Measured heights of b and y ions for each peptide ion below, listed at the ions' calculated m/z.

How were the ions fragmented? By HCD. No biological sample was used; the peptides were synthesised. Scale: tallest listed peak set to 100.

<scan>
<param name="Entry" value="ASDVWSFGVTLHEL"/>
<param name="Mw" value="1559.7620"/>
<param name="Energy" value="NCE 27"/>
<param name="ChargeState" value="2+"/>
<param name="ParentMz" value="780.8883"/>
<MZ>1188.6047 1002.5255 274.1034 768.4250 373.1718 915.4935 612.3351 398.2034 559.2511 646.2831 711.4036 511.2875 1287.6732 594.8060 159.0764 949.4414 850.3730 793.3515 1402.7002 644.3402</MZ>
<I>100 93 70 52 48 41 38 33 28 13 10 8 6 6 4 4 4 3 3 1</I>
<ann>"y10" "y9" "b3" "y7" "b4" "y8" "y5" "y3" "b5" "b6" "y6" "y4" "y11" "y10^2" "b2" "b9" "b8" "b7" "y12" "y11^2"</ann>
</scan>

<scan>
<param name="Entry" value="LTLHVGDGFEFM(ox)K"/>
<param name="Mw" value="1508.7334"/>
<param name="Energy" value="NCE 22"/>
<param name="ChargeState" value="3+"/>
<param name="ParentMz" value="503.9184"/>
<MZ>698.8319 648.3081 570.2592 441.2166 793.4203 591.7661 215.1390 946.3975 359.1674 774.3491 940.4887 1045.4659 470.7480 368.7030 535.2693 717.3276 465.2820 736.3988 387.6782 397.2138 523.2366 294.1482 147.1128 889.3760 564.3504 285.6332 282.6788 621.3719 1069.5312 311.1896 445.1917 682.3212 608.8035 221.1120 1182.5248</MZ>
<I>100 74 38 21 19 16 16 10 7 7 6 6 6 5 5 4 4 4 4 4 3 3 3 3 3 2 2 1 1 1 1 1 1 1 1</I>
<ann>"y12^2" "y11^2" "y4" "y3" "b8" "y10^2" "b2" "y8" "y5^2" "y6" "b9" "y9" "b9^2" "b7^2" "b10^2" "y5" "b4" "b7" "y6^2" "b8^2" "y9^2" "y2" "y1" "y7" "b5" "y4^2" "b5^2" "b6" "b10" "b6^2" "y7^2" "b12^2" "b11^2" "y3^2" "y10"</ann>
</scan>

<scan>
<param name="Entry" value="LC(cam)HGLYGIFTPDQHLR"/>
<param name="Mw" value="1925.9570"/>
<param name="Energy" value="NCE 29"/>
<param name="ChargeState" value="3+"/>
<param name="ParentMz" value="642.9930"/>
<MZ>765.4002 383.2037 801.3712 914.4553 866.4479 1013.5163 553.3205 433.7276 668.3475 1061.5237 581.2864 175.1190 744.3497 827.4285 401.1892 425.2619 468.2024 274.1220 457.7313 581.7893 288.2030 411.1809 334.6774</MZ>
<I>100 45 45 33 24 24 18 16 13 13 10 8 8 6 6 3 3 3 2 2 2 2 2</I>
<ann>"y6" "y6^2" "b7" "b8" "y7" "y8" "y4" "y7^2" "y5" "b9" "b5" "y1" "b6" "y14^2" "b7^2" "y3" "b4" "b2" "b8^2" "b10^2" "y2" "b3" "y5^2"</ann>
</scan>

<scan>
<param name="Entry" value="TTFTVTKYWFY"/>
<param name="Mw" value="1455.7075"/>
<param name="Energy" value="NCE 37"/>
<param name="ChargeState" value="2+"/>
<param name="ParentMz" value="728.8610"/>
<MZ>182.0812 203.1026 329.1496 942.4931 451.2187 907.4349 779.4298 806.3872 651.3348</MZ>
<I>100 96 76 31 27 24 23 14 13</I>
<ann>"y1" "b2" "y2" "b8" "b4" "y6" "b7" "y5" "b6"</ann>
</scan>

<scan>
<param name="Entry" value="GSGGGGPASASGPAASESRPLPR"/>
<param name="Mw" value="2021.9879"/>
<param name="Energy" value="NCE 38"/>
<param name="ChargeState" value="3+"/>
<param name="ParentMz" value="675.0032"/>
<MZ>741.8866 662.8521 698.3706 825.9315 777.4052 619.3360 590.8253 482.3085 854.4423 363.2245 882.9530 939.9745 175.1190 725.4417 272.1717 911.4637 145.0608 506.7803 941.5163 202.0822 1180.6433 259.1037 373.1466 1012.5534 1324.6968 316.1252 1237.6648 1083.5906</MZ>
<I>100 69 58 53 44 31 20 20 16 12 11 9 8 8 7 6 4 4 3 3 3 2 1 1 1 1 1 1</I>
<ann>"y15^2" "y13^2" "y14^2" "y17^2" "y16^2" "y12^2" "y11^2" "y4" "y18^2" "y6^2" "y19^2" "y21^2" "y1" "y6" "y2" "y20^2" "b2" "y9^2" "y8" "b3" "y11" "b4" "b6" "y9" "y13" "b5" "y12" "y10"</ann>
</scan>

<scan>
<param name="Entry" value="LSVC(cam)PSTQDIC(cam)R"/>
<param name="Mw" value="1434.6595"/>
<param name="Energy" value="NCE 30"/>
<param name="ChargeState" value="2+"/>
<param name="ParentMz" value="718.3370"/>
<MZ>976.4517 488.7295 568.7448 1136.4823 792.3669 879.3989 691.3192 201.1234 175.1190 563.2606 1235.5507 448.2337</MZ>
<I>100 25 23 19 13 6 6 6 5 5 4 4</I>
<ann>"y8" "y8^2" "y9^2" "y9" "y6" "y7" "y5" "b2" "y1" "y4" "y10" "y3"</ann>
</scan>

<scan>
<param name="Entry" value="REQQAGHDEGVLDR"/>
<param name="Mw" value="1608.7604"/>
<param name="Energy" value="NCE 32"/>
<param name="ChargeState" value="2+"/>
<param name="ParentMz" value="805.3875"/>
<MZ>922.4126 688.3624 175.1190 1435.6560 559.3198 1051.4552 554.7419 718.3317 604.2762 660.8182 1324.6240 1068.5068 807.3856 727.3369 542.2681 670.3267</MZ>
<I>100 84 78 40 26 25 16 13 10 7 7 7 6 6 6 5</I>
<ann>"b8" "y6" "y1" "b13" "y5" "b9" "b10^2" "b13^2" "b11^2" "b12^2" "y12" "y10" "b7" "y13^2" "b4" "b6"</ann>
</scan>

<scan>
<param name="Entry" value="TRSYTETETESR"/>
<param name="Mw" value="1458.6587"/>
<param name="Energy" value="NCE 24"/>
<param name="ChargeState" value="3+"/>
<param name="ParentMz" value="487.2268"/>
<MZ>492.2412 738.3417 621.2839 722.3315 609.2991 391.1936 839.3893 508.2514 262.1510 361.6694 968.4319 420.1983 246.6243 369.6745 851.3741 305.1532 484.7196 258.1561 175.1190 311.1456 535.2435</MZ>
<I>100 62 45 42 29 24 19 19 16 14 11 10 8 7 6 5 3 2 1 1 1</I>
<ann>"y4" "b6" "y5" "y6" "b5" "y3" "b7" "b4" "y2" "y6^2" "b8" "b7^2" "y4^2" "b6^2" "y7" "b5^2" "b8^2" "b2" "y1" "y5^2" "b9^2"</ann>
</scan>

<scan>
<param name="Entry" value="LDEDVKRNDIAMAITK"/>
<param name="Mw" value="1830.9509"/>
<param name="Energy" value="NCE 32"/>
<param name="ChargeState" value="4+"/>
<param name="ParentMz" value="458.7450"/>
<MZ>248.1605 147.1128 573.6296 432.2816 634.3593 543.2647 563.3221 229.1183 361.2445 737.9059 630.8583 453.9308 473.1878 566.8108 362.5122 535.2872 747.4433 680.3925 599.8068 358.1609 1085.5222 492.2731 736.3641 485.7513 970.4952 700.8456 400.2069 282.1647 428.7298</MZ>
<I>100 78 57 53 46 45 43 37 27 26 17 16 13 12 11 11 10 9 8 7 6 6 4 4 4 3 3 3 2</I>
<ann>"y2" "y1" "y15^3" "y4" "y6" "b9^2" "y5" "b2" "y3" "y13^2" "y11^2" "y12^3" "b4" "y10^2" "b9^3" "y14^3" "y7" "y12^2" "b10^2" "b3" "b9" "y13^3" "b13^2" "b8^2" "b8" "b12^2" "b10^3" "y5^2" "b7^2"</ann>
</scan>

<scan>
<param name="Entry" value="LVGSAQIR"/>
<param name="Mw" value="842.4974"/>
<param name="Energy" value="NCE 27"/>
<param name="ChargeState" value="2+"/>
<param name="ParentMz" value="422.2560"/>
<MZ>631.3522 213.1598 730.4206 416.2616 487.2987 175.1190 574.3307 270.1812 357.2133 365.7140 288.2030</MZ>
<I>100 13 13 7 4 4 4 1 1 1 1</I>
<ann>"y6" "b2" "y7" "y3" "y4" "y1" "y5" "b3" "b4" "y7^2" "y2"</ann>
</scan>

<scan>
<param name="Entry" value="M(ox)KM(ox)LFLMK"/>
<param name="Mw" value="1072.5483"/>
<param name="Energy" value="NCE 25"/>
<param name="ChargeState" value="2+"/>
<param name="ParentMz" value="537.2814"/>
<MZ>147.1128 798.4252 278.1533 276.1376 796.4096 927.4501 391.2374 651.3898 538.3058 683.3255 463.7637 398.7084 536.2571 423.1730 926.5202 464.2287 342.1664</MZ>
<I>100 96 75 48 48 44 40 37 31 23 19 15 14 14 12 7 6</I>
<ann>"y1" "y6" "y2" "b2" "b6" "b7" "y3" "y5" "y4" "b5" "y7^2" "b6^2" "b4" "b3" "y7" "b7^2" "b5^2"</ann>
</scan>

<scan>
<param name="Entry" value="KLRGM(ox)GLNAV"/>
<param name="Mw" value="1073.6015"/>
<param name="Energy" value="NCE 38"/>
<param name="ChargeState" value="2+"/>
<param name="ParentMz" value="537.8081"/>
<MZ>443.7500 118.0863 386.7285 189.1234 886.4927 772.4498 659.3657 479.2686 398.2874 416.2504 602.3443 957.5298 330.1865</MZ>
<I>100 56 55 53 40 39 30 29 22 17 15 12 12</I>
<ann>"b8^2" "y1" "b7^2" "y2" "b8" "b7" "b6" "b9^2" "b3" "y4" "b5" "b9" "b6^2"</ann>
</scan>